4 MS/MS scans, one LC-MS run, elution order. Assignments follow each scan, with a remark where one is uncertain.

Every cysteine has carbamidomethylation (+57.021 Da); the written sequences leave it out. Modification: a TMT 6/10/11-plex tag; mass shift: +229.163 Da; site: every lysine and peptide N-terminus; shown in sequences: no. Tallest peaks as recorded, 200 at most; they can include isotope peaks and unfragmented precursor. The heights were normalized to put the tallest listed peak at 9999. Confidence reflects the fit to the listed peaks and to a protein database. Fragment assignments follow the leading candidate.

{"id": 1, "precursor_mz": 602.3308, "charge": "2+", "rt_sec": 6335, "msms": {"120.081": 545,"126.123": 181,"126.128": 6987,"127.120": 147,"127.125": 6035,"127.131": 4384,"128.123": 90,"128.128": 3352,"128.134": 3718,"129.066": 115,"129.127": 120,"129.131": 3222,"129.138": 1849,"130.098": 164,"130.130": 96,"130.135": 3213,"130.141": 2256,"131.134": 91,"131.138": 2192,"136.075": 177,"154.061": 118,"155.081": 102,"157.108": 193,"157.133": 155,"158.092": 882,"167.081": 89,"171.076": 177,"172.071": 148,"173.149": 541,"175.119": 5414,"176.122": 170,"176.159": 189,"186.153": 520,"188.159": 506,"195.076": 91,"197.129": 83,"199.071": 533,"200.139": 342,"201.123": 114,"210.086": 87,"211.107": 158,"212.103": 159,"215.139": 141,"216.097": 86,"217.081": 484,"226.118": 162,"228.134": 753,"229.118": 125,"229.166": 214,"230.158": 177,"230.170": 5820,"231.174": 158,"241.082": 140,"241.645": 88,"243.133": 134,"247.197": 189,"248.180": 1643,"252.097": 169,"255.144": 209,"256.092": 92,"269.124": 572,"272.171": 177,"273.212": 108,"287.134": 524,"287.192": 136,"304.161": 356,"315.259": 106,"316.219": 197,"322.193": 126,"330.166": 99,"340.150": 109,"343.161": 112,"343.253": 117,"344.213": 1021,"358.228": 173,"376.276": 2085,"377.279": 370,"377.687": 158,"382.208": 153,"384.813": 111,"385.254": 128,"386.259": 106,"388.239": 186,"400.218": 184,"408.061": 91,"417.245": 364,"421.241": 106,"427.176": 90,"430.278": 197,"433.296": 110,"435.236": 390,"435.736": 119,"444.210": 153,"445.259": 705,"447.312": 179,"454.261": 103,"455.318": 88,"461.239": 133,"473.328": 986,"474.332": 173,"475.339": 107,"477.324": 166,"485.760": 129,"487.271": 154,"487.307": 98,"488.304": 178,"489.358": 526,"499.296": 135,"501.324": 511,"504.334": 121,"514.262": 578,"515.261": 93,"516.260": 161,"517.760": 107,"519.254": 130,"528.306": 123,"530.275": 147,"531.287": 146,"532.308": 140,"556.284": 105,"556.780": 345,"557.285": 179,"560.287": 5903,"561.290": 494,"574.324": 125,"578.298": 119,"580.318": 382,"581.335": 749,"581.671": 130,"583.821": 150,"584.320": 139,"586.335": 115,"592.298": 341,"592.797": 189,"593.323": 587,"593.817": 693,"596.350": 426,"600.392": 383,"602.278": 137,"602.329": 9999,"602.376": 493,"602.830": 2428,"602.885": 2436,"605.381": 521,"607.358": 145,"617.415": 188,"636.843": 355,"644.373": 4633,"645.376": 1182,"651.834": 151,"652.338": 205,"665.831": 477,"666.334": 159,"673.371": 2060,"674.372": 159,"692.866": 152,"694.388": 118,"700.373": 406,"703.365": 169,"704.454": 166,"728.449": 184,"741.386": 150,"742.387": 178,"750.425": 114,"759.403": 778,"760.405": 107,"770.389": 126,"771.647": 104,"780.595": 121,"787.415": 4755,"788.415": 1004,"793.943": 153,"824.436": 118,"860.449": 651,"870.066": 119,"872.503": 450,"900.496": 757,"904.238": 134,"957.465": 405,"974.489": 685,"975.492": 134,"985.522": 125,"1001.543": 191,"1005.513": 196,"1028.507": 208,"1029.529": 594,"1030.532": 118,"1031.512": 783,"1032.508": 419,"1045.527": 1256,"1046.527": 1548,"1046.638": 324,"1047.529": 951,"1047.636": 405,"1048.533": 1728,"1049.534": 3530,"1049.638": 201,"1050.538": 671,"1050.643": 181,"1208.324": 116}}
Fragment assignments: 175.119: y1 +R, 304.161: y2 +E, 417.245: y3 +L, 531.287: y4 +N, 644.373: y5 +L, 759.403: y6 +D, 860.449: y7 +T, 344.213: b1 +N, 445.259: b2 +T, 560.287: b3 +D, 673.371: b4 +L, 787.415: b5 +N, 900.496: b6 +L, 157.108: y1-H2O, 158.092: y1-NH3, 287.134: y2-NH3, 400.218: y3-NH3, 514.262: y4-NH3, 741.386: y6-H2O, 770.389: b5-NH3, 316.219: a1, 645.376: a4, 872.503: a6, 593.323: parent-H2O^2, 593.817: parent-NH3^2, 602.329: parent^2, 199.071: TD-H2O internal, 200.139: LN-CO internal, 201.123: DL-CO internal, 215.139: LE-CO internal, 217.081: TD internal, 228.134: LN internal, 229.118: DL internal, 243.133: LE internal, 330.166: TDL internal, 343.161: DLN internal, 444.210: TDLN internal, 230.170: cleaved tag, 126.123: reporter ion, 126.128: reporter ion, 127.120: reporter ion, 127.125: reporter ion, 127.131: reporter ion, 128.123: reporter ion, 128.128: reporter ion, 128.134: reporter ion, 129.127: reporter ion, 129.131: reporter ion, 129.138: reporter ion, 130.130: reporter ion, 130.135: reporter ion, 130.141: reporter ion, 131.134: reporter ion, 131.138: reporter ion, 176.122: y1 isotope, 231.174: cleaved tag isotope, 515.261: y4-NH3 isotope, 561.290: b3 isotope, 602.830: parent^2 isotope, 674.372: b4 isotope, 760.405: y6 isotope, 788.415: b5 isotope
Rank 1: NTDLNLER
Reliability: confident
Next best: none found
From protein: Myosin-9 (MYH9, P35579); Residues: 1763-1770; Organism: Homo sapiens; Measured neutral mass: 1202.647 Da

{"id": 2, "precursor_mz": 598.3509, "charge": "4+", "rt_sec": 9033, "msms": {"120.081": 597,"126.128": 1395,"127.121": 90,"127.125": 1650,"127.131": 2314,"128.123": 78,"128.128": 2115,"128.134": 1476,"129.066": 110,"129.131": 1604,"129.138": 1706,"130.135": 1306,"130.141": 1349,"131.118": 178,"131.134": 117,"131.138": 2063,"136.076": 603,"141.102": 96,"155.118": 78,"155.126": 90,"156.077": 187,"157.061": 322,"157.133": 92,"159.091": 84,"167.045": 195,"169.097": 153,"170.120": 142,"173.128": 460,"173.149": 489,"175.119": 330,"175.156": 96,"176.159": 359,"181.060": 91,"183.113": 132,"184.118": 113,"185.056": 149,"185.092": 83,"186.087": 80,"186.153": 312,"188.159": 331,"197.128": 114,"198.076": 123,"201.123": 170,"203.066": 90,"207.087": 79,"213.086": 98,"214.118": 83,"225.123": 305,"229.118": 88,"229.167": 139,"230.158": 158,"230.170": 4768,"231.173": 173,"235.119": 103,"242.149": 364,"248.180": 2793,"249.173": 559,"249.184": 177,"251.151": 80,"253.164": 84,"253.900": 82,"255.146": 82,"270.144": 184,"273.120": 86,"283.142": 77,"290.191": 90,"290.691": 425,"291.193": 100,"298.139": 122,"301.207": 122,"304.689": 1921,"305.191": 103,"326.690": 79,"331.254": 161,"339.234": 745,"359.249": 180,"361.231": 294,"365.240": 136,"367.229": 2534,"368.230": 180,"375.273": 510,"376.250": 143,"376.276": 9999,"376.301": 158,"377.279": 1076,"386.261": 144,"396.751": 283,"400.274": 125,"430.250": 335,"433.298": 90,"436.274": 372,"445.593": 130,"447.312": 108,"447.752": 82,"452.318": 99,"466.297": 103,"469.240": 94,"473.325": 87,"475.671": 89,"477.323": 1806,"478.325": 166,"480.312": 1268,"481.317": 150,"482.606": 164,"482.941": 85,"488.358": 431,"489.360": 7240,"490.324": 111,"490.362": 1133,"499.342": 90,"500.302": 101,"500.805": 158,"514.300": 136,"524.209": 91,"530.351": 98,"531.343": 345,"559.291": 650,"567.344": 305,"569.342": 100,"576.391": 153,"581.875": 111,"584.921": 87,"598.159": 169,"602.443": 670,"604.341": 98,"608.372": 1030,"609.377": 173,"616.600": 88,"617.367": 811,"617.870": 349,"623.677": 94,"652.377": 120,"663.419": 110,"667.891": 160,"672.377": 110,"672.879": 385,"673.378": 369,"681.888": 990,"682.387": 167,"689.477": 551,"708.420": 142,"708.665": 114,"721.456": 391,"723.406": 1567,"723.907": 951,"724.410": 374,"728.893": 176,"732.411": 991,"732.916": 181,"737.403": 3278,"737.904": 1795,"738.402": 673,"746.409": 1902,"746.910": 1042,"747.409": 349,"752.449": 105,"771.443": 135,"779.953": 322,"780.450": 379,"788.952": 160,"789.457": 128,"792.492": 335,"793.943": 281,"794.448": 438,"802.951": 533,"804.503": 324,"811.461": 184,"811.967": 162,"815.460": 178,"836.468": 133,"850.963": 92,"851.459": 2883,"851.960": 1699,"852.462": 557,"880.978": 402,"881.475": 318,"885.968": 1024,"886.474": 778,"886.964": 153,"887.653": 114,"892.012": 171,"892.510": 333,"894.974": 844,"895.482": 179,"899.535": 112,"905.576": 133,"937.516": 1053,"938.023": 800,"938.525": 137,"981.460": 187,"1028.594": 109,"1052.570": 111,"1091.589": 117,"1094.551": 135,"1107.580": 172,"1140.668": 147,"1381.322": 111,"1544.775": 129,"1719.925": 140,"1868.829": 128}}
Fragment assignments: 376.276: y1 +K, 489.360: y2 +I, 602.443: y3 +L, 689.477: y4 +S, 804.503: y5 +D, 892.012: y14^2, 367.229: b1 +H, 480.312: b2 +L, 608.372: b3 +Q, 304.689: b3^2, 721.456: b4 +L, 361.231: b4^2, 792.492: b5 +A, 396.751: b5^2, 905.576: b6 +I, 531.343: b7^2 +R, 617.367: b9^2 +GD, 681.888: b10^2 +E, 737.403: b11^2 +E[-18.0106], 793.943: b12^2 +L, 851.459: b13^2 +D, 894.974: b14^2 +S, 672.377: b16^3 +LI, 359.249: y1-NH3, 672.879: b10-H2O^2, 728.893: b11-NH3^2, 885.968: b14-H2O^2, 339.234: a1, 452.318: a2, 173.128: SL-CO internal, 183.113: SL-H2O internal, 185.056: DS-H2O internal, 197.128: E[-18.0106]L-CO internal, 201.123: SL internal, 203.066: DS internal, 225.123: E[-18.0106]L internal, 229.118: LD internal, 242.149: LQ internal, 230.170: cleaved tag, 126.128: reporter ion, 127.121: reporter ion, 127.125: reporter ion, 127.131: reporter ion, 128.123: reporter ion, 128.128: reporter ion, 128.134: reporter ion, 129.131: reporter ion, 129.138: reporter ion, 130.135: reporter ion, 130.141: reporter ion, 131.134: reporter ion, 131.138: reporter ion, 231.173: cleaved tag isotope, 305.191: b3^2 isotope, 368.230: b1 isotope, 377.279: y1 isotope, 481.317: b2 isotope, 490.362: y2 isotope, 609.377: b3 isotope, 617.870: b9^2 isotope, 673.378: b10-H2O^2 isotope, 682.387: b10^2 isotope, 737.904: b11^2 isotope, 738.402: b11^2 2nd isotope, 794.448: b12^2 isotope, 851.960: b13^2 isotope, 852.462: b13^2 2nd isotope, 886.474: b14-H2O^2 isotope, 892.510: y14^2 isotope, 895.482: b14^2 isotope
Rank 1: HLQLAIRGDEE[-18.0106]LDSLIK
Reliability: tentative
Next best: HLQLAIRGDE[-18.0106]ELDSLIK [doubtful]; HLQLAIRGDEELD[-18.0106]SLIK [doubtful]
The peaks do not settle the modification site.
Measured neutral mass: 2389.374 Da

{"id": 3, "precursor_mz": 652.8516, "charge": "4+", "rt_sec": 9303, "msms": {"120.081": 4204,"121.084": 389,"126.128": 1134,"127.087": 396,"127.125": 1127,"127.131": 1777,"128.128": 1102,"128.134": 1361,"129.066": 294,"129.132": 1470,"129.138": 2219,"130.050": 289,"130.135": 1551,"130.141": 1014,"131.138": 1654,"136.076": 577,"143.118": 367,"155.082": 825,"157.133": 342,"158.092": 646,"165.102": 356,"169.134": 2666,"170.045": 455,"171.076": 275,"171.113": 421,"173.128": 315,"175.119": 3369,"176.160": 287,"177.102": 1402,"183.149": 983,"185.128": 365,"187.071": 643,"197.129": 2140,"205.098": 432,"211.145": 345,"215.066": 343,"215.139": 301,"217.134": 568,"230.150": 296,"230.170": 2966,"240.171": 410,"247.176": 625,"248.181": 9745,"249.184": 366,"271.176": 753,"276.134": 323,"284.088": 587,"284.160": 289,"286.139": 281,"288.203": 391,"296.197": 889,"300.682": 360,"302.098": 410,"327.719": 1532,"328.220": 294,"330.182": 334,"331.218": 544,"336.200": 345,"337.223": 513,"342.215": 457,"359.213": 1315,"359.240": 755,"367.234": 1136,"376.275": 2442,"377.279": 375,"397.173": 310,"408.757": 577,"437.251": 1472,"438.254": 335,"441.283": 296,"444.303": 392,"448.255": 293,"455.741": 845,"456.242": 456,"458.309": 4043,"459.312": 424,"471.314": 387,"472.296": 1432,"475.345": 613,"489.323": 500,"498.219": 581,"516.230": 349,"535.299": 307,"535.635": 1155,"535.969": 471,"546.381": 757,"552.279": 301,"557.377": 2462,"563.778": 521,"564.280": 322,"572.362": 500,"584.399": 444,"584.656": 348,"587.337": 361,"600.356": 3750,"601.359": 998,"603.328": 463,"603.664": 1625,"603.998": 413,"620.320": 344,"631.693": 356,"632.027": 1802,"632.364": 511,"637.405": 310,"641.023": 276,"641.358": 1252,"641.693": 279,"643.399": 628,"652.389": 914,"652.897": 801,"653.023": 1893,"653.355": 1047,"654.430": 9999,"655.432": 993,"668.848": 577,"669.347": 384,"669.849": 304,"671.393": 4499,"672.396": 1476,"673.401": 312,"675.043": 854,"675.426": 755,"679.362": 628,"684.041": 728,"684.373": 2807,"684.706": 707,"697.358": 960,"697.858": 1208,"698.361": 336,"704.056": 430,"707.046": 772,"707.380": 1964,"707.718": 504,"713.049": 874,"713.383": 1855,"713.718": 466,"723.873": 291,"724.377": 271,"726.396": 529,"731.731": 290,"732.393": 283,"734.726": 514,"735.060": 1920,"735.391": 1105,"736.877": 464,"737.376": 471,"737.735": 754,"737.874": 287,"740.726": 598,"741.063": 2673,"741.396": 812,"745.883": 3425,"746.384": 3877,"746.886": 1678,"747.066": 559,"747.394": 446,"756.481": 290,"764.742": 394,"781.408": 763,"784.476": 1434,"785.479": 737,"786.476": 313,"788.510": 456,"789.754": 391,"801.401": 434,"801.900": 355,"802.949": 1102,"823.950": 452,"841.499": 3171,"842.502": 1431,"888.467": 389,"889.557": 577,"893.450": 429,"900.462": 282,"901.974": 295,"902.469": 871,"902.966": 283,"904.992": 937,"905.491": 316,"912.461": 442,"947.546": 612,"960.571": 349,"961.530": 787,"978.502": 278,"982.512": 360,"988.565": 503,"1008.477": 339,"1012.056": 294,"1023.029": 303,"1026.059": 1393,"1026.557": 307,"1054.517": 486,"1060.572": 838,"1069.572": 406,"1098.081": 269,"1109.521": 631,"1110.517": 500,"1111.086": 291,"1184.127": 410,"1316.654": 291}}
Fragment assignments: 175.119: y1 +R, 437.251: y3 +VY, 552.279: y4 +D, 455.741: y7^2 +TTR, 563.778: y9^2 +TD, 620.320: y10^2 +I, 668.848: y11^2 +P, 697.358: y12^2 +G, 745.883: y13^2 +P, 359.213: b1 +E, 472.296: b2 +L, 600.356: b3 +Q, 671.393: b4 +A, 784.476: b5 +L, 841.499: b6 +G, 988.565: b7 +F, 158.092: y1-NH3, 893.450: y7-NH3, 1008.477: y8-NH3, 1109.521: y9-NH3, 736.877: y13-H2O^2, 737.376: y13-NH3^2, 801.401: y14-NH3^2, 331.218: a1, 444.303: a2, 572.362: a3, 643.399: a4, 756.481: a5, 960.571: a7, 120.081: imm(F), 136.076: imm(Y), 230.170: cleaved tag, 126.128: reporter ion, 127.125: reporter ion, 127.131: reporter ion, 128.128: reporter ion, 128.134: reporter ion, 129.132: reporter ion, 129.138: reporter ion, 130.135: reporter ion, 130.141: reporter ion, 131.138: reporter ion, 121.084: imm(F) isotope, 438.254: y3 isotope, 456.242: y7^2 isotope, 564.280: y9^2 isotope, 601.359: b3 isotope, 669.347: y11^2 isotope, 669.849: y11^2 2nd isotope, 672.396: b4 isotope, 673.401: b4 2nd isotope, 697.858: y12^2 isotope, 698.361: y12^2 2nd isotope, 737.874: y13-NH3^2 isotope, 746.384: y13^2 isotope, 746.886: y13^2 2nd isotope, 747.394: y13^2 3rd isotope, 785.479: b5 isotope, 786.476: b5 2nd isotope, 801.900: y14-NH3^2 isotope, 842.502: b6 isotope, 1110.517: y9-NH3 isotope
Rank 1: ELQALGFQPGPITDTTRDVYR isolated at M+2
Reliability: confident
Next best: none found
From protein: LEM domain-containing protein 2 (LEMD2, Q8NC56); Residues: 12-32; Organism: Homo sapiens; Measured neutral mass: 2607.377 Da (M+2 peak)

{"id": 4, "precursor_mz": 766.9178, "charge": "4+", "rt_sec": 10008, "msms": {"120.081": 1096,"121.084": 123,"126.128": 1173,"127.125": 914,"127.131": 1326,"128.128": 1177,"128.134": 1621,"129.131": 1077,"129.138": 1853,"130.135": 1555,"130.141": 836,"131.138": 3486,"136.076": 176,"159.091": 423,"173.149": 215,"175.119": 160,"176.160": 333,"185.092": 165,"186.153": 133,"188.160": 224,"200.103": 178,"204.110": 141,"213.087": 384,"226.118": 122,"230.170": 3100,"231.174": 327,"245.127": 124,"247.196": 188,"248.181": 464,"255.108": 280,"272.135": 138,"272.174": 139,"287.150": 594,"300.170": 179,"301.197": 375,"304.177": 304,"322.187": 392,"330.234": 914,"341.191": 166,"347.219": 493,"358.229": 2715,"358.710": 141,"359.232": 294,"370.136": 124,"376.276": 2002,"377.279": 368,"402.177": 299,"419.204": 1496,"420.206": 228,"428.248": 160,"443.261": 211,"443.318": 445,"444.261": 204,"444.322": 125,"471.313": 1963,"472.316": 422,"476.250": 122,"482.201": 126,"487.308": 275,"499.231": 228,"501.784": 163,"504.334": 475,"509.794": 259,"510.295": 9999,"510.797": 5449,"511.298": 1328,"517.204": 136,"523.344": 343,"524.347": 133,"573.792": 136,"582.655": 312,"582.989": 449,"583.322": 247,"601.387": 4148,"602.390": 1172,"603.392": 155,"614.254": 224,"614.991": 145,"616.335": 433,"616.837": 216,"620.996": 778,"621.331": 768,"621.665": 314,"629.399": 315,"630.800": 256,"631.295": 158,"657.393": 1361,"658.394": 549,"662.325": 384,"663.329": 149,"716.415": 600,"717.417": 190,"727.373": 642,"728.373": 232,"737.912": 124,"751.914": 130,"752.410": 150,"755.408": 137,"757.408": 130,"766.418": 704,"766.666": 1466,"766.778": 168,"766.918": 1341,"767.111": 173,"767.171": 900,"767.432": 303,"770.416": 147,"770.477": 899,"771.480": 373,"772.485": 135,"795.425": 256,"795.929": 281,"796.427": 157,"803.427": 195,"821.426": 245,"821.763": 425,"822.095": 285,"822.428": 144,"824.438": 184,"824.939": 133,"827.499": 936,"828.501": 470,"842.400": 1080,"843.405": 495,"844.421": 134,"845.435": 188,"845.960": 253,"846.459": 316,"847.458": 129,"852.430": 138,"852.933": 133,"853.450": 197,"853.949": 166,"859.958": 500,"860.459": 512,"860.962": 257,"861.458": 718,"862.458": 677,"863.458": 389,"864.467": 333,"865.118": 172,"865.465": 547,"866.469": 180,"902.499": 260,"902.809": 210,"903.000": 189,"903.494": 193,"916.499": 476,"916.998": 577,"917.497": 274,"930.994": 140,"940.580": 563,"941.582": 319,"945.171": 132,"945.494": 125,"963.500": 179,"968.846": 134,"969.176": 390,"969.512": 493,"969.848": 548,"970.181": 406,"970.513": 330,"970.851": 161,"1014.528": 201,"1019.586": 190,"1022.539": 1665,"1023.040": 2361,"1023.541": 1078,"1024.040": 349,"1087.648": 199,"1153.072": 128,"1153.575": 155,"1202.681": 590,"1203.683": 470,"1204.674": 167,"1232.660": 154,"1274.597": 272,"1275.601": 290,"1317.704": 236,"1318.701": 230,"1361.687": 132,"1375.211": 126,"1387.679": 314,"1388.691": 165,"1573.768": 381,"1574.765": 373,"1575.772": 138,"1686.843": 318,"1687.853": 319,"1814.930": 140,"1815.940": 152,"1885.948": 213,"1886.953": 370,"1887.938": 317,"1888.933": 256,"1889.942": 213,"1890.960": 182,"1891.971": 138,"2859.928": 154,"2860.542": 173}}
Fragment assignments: 376.276: y1 +K, 504.334: y2 +Q, 601.387: y3 +P, 301.197: y3^2, 716.415: y4 +D, 358.710: y4^2, 1019.586: y6 +FR, 510.295: y6^2, 616.335: y8^2 +PD, 751.914: y11^2 +SAI, 795.425: y12^2 +S, 582.655: y13^3 +R, 930.994: y14^2 +D, 620.996: y14^3, 358.229: b1 +Q, 471.313: b2 +I, 657.393: b3 +W, 770.477: b4 +L, 827.499: b5 +G, 940.580: b6 +L, 1087.648: b7 +F, 1202.681: b8 +D, 1317.704: b9 +D, 824.438: b12^2 +RSS, 859.958: b13^2 +A, 916.499: b14^2 +I, 1022.539: b16^2 +PD, 821.426: b19^3 +FRD, 487.308: y2-NH3, 428.248: y5-NH3^2, 501.784: y6-NH3^2, 330.234: a1, 443.318: a2, 629.399: a3, 766.418: parent^4, 185.092: PD-CO internal, 213.087: PD internal, 226.118: PQ internal, 272.135: DR internal, 272.174: IW-CO internal, 300.170: IW internal, 304.177: FR internal, 419.204: DFR internal, 120.081: imm(F), 159.091: imm(W), 230.170: cleaved tag, 126.128: reporter ion, 127.125: reporter ion, 127.131: reporter ion, 128.128: reporter ion, 128.134: reporter ion, 129.131: reporter ion, 129.138: reporter ion, 130.135: reporter ion, 130.141: reporter ion, 131.138: reporter ion, 121.084: imm(F) isotope, 231.174: cleaved tag isotope, 359.232: b1 isotope, 377.279: y1 isotope, 420.206: DFR internal isotope, 444.322: a2 isotope, 472.316: b2 isotope, 510.797: y6^2 isotope, 511.298: y6^2 2nd isotope, 582.989: y13^3 isotope, 583.322: y13^3 2nd isotope, 602.390: y3 isotope, 603.392: y3 2nd isotope, 616.837: y8^2 isotope, 621.331: y14^3 isotope, 621.665: y14^3 2nd isotope, 658.394: b3 isotope, 717.417: y4 isotope, 752.410: y11^2 isotope, 766.666: parent^4 isotope, 766.918: parent^4 2nd isotope, 767.171: parent^4 3rd isotope, 771.480: b4 isotope, 772.485: b4 2nd isotope, 795.929: y12^2 isotope, 796.427: y12^2 2nd isotope, 821.763: b19^3 isotope, 822.095: b19^3 2nd isotope, 822.428: b19^3 3rd isotope, 824.939: b12^2 isotope, 828.501: b5 isotope, 860.459: b13^2 isotope, 860.962: b13^2 2nd isotope, 916.998: b14^2 isotope, 917.497: b14^2 2nd isotope, 941.582: b6 isotope, 1023.040: b16^2 isotope, 1023.541: b16^2 2nd isotope, 1024.040: b16^2 3rd isotope, 1203.683: b8 isotope, 1318.701: b9 isotope
Rank 1: QIWLGLFDDRSSAIPDFRDPQK isolated at M+2
Reliability: confident
Next best: none found
From protein: Arf-GAP domain and FG repeat-containing protein 1 (AGFG1, P52594); Residues: 91-112; Organism: Homo sapiens; Measured neutral mass: 3063.642 Da (M+2 peak)

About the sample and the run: This sample is of Homo sapiens origin. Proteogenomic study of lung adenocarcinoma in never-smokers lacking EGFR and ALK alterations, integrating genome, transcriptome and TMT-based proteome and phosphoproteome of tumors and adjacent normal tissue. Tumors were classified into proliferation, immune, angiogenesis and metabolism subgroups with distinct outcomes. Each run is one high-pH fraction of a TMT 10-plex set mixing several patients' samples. Experimental condition: material: lung tissue; clinical group: never-smoker lung adenocarcinoma without EGFR or ALK alteration; extract: tryptic peptides, high-pH reversed-phase fraction, global proteome; fraction: 20. Proteins were cut into peptides with trypsin. The instrument was Q Exactive, and the fragmentation method was HCD.